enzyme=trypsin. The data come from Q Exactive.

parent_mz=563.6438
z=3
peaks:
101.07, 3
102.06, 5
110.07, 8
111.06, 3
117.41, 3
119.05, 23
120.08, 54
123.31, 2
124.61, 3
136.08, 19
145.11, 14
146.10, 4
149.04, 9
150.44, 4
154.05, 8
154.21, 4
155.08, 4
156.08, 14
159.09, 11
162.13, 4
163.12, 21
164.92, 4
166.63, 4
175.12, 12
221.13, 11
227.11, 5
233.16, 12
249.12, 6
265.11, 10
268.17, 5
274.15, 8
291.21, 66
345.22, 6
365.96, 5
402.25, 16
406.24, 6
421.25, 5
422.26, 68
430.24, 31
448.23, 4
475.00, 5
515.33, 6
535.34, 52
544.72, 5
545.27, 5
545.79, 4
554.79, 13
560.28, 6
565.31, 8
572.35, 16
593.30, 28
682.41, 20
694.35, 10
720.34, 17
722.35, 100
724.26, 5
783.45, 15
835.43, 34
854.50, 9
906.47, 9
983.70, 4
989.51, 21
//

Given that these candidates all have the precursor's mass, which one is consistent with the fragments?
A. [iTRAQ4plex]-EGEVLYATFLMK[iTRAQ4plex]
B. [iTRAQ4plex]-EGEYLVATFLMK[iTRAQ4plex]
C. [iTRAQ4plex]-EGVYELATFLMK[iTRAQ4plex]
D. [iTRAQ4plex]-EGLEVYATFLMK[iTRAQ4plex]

The answer is [iTRAQ4plex]-EGVYELATFLMK[iTRAQ4plex], option C. For the b and y ions, the match counts are 9 for A, 9 for B, 12 for C and 9 for D.

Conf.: 99%
Peak identities: 102.06 [immonium E], 120.08 [immonium F], 136.08 [immonium Y], 145.11 [tag ion], 221.13 [TF-CO internal], 249.12 [TF internal], 274.15 [b1], 291.21 [y1], 402.25 [a3], 422.26 [y2], 430.24 [b3], 535.34 [y3], 565.31 [a4], 593.30 [b4], 682.41 [y4], 694.35 [a5], 722.35 [b5], 783.45 [y5], 835.43 [b6], 854.50 [y6], 906.47 [b7], 989.51 [b8-H2O]